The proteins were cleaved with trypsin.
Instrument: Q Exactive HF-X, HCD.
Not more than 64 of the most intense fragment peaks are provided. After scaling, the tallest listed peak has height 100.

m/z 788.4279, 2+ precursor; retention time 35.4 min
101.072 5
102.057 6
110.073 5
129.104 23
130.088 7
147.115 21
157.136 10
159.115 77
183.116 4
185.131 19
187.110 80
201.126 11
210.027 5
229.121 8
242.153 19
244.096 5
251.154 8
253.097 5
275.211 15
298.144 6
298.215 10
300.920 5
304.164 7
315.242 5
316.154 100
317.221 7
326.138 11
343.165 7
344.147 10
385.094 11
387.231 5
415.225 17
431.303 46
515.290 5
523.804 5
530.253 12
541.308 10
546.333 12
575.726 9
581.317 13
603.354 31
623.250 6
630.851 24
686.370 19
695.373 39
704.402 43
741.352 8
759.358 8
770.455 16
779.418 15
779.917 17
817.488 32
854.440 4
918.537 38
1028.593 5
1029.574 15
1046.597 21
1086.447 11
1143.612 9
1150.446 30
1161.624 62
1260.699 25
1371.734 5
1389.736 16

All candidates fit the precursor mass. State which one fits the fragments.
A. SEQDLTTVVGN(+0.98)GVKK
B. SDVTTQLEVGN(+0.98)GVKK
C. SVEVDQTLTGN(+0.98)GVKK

C
Number of matched b and y ions: 5 for A, 5 for B and 21 for C.

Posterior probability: 99%
Peak identities:
immonium Q	101.07
immonium E	102.06
y1-H2O	129.10
y1-NH3	130.09
y1	147.12
a2	159.12
b2	187.11
internal-VE-CO	201.13
internal-VE	229.12
internal-DQ	244.10
y2	275.21
b3-H2O	298.14
b3	316.15
internal-EVD-H2O	326.14
internal-VDQ	343.17
internal-EVD	344.15
a4	387.23
b4	415.23
y4	431.30
y10-NH3 2+	515.29
y10 2+	523.80
b5	530.25
y5	546.33
y11 2+	581.32
y6	603.35
y12 2+	630.85
y13-H2O 2+	686.37
y13 2+	695.37
y7	704.40
b7-H2O	741.35
b7	759.36
p-H2O 2+	779.42
p-NH3 2+	779.92
y8	817.49
b8-H2O	854.44
y9	918.54
y10-H2O	1028.59
y10-NH3	1029.57
y10	1046.60
y11-H2O	1143.61
y11	1161.62
y12	1260.70
y13-H2O	1371.73
y13	1389.74